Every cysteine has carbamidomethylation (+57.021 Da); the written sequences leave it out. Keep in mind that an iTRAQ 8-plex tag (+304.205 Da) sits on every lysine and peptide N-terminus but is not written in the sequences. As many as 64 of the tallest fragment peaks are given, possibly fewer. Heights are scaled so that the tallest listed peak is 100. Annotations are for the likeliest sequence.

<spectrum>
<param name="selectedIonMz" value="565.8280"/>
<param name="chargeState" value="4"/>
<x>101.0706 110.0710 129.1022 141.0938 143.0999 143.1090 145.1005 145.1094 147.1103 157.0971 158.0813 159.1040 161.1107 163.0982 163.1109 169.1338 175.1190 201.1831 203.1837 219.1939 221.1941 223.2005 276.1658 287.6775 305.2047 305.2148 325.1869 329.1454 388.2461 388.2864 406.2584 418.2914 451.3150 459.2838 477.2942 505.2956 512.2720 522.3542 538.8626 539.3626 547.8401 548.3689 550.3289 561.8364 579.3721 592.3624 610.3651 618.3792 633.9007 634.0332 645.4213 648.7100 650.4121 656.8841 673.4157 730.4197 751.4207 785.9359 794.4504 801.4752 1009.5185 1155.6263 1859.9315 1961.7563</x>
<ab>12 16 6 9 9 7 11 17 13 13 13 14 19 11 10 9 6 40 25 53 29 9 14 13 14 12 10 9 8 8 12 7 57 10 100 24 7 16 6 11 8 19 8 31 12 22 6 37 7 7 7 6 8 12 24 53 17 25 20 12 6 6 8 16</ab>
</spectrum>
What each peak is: 451.3150 -> y1 +K; 579.3721 -> y2 +Q; 751.4207 -> y4 +GD; 592.3624 -> y5(2+) +K; 656.8841 -> y6(2+) +E; 730.4197 -> y7(2+) +F; 794.4504 -> y8(2+) +Q; 406.2584 -> b1 +T; 477.2942 -> b2 +A; 673.4157 -> b4 +PV; 801.4752 -> b5 +Q; 785.9359 -> y8-NH3(2+); 459.2838 -> b2-H2O; 645.4213 -> a4; 325.1869 -> int. PVQ; 101.0706 -> Imm-Q; 305.2148 -> cleaved tag
Proposed peptide: TAPVQFEKGDQK
P(correct): 99%
Mods: only the fixed ones; Calculated mass: 2259.2991 Da; Precursor error: -7.2 ppm; Bond coverage: 9 of 11; Residues the ladder does not order: P3-V4, G9-D10

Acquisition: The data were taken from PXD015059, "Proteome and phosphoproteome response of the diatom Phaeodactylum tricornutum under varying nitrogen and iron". This sample is of Phaeodactylum tricornutum origin. Trypsin digestion, iTRAQ 8-plex labelling, fractionation, IMAC phosphopeptide enrichment for phospho runs, LC-MS/MS on LTQ Orbitrap Velos or Velos Pro. The sample: material: cells; fraction: fraction 3. Recorded on LTQ Orbitrap Velos.